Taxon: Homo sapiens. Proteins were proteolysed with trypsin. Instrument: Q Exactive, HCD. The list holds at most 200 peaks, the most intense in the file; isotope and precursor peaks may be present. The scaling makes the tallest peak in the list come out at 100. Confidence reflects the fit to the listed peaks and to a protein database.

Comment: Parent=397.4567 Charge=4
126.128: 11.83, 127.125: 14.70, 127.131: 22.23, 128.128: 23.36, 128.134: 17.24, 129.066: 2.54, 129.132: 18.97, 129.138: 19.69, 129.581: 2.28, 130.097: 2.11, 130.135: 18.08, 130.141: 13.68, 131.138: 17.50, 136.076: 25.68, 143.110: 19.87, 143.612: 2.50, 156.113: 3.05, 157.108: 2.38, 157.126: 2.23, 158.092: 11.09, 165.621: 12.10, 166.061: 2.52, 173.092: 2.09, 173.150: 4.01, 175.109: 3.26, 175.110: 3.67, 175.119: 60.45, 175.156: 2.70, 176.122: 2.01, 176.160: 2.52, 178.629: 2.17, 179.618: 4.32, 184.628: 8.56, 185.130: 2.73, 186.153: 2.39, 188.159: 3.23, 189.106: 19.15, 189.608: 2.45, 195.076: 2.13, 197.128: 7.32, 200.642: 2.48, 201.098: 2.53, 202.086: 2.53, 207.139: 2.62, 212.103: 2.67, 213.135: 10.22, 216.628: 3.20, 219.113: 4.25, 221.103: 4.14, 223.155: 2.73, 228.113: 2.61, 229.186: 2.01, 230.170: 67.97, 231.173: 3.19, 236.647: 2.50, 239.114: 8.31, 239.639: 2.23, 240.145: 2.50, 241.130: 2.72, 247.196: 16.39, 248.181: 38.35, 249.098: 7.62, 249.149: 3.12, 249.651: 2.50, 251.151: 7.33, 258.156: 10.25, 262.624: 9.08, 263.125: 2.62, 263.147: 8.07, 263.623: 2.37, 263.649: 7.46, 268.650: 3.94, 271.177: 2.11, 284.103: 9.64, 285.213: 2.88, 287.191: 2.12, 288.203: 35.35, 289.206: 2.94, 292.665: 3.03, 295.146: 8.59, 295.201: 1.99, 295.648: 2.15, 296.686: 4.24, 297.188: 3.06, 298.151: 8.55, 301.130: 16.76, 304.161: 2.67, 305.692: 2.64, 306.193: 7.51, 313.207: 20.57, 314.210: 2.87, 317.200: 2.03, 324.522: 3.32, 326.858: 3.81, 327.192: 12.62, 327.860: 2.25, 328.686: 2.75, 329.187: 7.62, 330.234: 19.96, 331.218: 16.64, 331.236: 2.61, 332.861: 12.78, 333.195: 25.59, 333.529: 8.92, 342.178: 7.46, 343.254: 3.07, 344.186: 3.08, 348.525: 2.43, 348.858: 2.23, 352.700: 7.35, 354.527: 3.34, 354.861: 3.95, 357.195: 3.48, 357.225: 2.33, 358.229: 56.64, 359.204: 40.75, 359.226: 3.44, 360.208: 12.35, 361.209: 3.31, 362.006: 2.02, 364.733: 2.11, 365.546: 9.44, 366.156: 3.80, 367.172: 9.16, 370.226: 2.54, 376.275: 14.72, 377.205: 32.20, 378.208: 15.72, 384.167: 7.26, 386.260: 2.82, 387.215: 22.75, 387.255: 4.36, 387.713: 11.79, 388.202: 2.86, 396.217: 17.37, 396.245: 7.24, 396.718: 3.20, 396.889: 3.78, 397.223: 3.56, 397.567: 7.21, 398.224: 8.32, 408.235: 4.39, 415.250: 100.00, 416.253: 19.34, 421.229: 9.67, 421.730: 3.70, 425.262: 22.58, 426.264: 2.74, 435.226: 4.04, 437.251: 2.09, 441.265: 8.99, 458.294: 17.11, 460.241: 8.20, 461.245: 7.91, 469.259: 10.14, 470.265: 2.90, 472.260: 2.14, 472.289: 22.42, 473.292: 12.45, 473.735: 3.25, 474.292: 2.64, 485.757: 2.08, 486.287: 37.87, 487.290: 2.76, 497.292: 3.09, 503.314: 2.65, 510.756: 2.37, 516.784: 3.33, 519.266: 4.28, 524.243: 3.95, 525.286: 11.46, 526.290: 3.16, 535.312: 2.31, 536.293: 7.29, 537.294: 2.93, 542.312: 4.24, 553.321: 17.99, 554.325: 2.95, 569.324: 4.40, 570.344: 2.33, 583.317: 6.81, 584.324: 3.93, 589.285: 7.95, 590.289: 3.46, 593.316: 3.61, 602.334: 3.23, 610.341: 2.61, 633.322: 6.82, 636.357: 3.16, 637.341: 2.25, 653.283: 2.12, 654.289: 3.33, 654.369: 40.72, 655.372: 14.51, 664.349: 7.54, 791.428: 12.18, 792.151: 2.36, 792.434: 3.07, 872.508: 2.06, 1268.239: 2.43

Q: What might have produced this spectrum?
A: (tmt)-QGAM(ox)YHTQHLR, 0.99

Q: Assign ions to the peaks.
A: reporter = 126.128, reporter = 127.125, reporter = 127.131, reporter = 128.128, reporter = 128.134, int. GA = 129.066, reporter = 129.132, reporter = 129.138, reporter = 130.135, reporter = 130.141, reporter = 131.138, immonium Y = 136.076, y1-H2O = 157.108, y1-NH3 = 158.092, y1 = 175.119, y1 M+1 = 176.122, y3²⁺ = 213.135, int. HT-H2O = 221.103, int. HL-CO = 223.155, whole tag = 230.170, whole tag M+1 = 231.173, int. HT = 239.114, int. HL = 251.151, y4-NH3²⁺ = 268.650, y2-NH3 = 271.177, y2 = 288.203, y2 M+1 = 289.206, int. YH = 301.130, a1 = 330.234, a1 M+1 = 331.236, b1 = 358.229, int. HTQ = 367.172, y6-H2O²⁺ = 387.215, a2 = 387.255, y6-H2O²⁺ M+1 = 387.713, y3-NH3 = 408.235, b2 = 415.250, b2 M+1 = 416.253, y3 = 425.262, y3 M+1 = 426.264, a3 = 458.294, b3-NH3 = 469.259, b3-NH3 M+1 = 470.265, b3 = 486.287, b3 M+1 = 487.290, y4-H2O = 535.312, y4-NH3 = 536.293, y4-NH3 M+1 = 537.294, y4 = 553.321, y4 M+1 = 554.325, b4-CH4SO = 569.324, b4 = 633.322, y5-H2O = 636.357, y5-NH3 = 637.341, y5 = 654.369, y5 M+1 = 655.372, y6 = 791.428, y6 M+1 = 792.434

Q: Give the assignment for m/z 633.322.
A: The annotation at m/z 633.322 is b4, which stands for the first 4 residues (QGAM), charge 1+.

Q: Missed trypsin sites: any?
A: Count: 0.

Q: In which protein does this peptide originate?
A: Tensin-1 (TNS1, Q9HBL0), residues 579 to 589.

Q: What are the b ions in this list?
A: b1, b2, b3 and b4.